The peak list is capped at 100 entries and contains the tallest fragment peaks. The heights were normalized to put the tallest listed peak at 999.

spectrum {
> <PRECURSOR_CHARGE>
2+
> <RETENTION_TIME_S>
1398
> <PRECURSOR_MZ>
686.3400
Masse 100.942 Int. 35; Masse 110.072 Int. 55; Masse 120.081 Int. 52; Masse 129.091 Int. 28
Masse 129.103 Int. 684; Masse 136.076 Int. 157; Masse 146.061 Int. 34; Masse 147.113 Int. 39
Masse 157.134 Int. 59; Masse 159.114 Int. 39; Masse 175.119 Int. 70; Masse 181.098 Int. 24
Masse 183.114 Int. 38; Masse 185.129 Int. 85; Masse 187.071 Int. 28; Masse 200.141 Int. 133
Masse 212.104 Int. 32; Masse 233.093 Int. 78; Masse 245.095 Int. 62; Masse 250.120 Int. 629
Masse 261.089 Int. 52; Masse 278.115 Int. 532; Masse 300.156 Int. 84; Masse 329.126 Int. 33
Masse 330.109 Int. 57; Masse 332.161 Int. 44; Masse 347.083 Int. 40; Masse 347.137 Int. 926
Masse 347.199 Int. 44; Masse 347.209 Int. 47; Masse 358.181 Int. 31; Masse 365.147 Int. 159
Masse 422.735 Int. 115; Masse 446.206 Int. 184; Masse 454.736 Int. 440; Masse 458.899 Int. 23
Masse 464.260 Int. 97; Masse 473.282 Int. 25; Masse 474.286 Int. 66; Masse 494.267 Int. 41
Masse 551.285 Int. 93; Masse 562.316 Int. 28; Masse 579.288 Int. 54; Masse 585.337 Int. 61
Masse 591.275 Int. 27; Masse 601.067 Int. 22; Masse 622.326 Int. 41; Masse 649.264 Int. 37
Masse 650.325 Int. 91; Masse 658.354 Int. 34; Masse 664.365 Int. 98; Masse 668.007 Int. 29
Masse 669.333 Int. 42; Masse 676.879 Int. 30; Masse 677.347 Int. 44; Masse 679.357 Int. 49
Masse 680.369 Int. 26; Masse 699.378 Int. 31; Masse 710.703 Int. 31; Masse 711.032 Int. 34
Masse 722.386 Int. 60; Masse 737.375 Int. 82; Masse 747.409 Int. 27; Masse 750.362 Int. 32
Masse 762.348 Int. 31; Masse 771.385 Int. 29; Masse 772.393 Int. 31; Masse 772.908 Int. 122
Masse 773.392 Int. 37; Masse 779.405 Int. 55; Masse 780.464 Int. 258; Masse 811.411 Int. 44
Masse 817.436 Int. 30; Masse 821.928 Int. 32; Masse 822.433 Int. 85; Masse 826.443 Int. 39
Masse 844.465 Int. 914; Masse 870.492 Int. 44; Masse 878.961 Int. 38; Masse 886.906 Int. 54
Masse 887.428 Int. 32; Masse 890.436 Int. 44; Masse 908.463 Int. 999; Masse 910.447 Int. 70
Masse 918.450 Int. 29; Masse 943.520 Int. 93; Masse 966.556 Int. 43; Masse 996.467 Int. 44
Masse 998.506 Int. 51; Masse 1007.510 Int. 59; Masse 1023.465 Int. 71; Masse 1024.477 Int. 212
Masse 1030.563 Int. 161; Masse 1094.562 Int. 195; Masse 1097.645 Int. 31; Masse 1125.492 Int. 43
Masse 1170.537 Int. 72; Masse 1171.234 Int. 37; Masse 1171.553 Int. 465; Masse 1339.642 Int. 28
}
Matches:
  NYSVPM[Oxidation]IGSM[Oxidation]IK (very high, 99%)
Mods: oxidation on M6 and oxidation on M10
Molecular formula: C59H98N14O19S2
Calculated monoisotopic mass: 1370.6574 Da
Matched intensity: 59%
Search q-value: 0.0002
Protein: CoB--CoM heterodisulfide reductase 1 iron-sulfur subunit A (DEACI_0457, A0A8S0W1S7)
Protein's organism: Acididesulfobacillus acetoxydans
Ion assignments:
- 147.113: y1
- 494.267: y4
- 551.285: y5
- 664.365: y6
- 811.411: y7
- 908.463: y8
- 454.736: y8^2
- 1094.562: y10
- 278.115: b2
- 365.147: b3
- 129.103: y1-H2O
- 747.409: y7-CH4SO
- 844.465: y8-CH4SO
- 422.735: y8-CH4SO^2
- 1030.563: y10-CH4SO
- 261.089: b2-NH3
- 347.137: b3-H2O
- 446.206: b4-H2O
- 250.120: a2
- 245.095: internal PM[Oxidation]
- 358.181: internal PM[Oxidation]I
- 136.076: immonium Y
Another precursor seems to contribute: AKFDETVDAAFR (2+), giving y1 175.119, b2 200.141, b3 347.209, y4 464.260, y5 579.288, y7 779.405

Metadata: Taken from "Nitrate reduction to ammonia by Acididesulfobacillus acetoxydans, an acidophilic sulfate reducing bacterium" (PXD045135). Source organism: Acididesulfobacillus acetoxydans. Sample details: strain: DSM 29876; material: cells; medium: anoxic basal medium with glycerol and yeast extract; time: mid-exponential phase; treatment: sulfate as electron acceptor (20 mM sulfate). Proteins were cut into peptides with trypsin. The measurements used Orbitrap Exploris 480 as the mass spectrometer and HCD for fragmentation.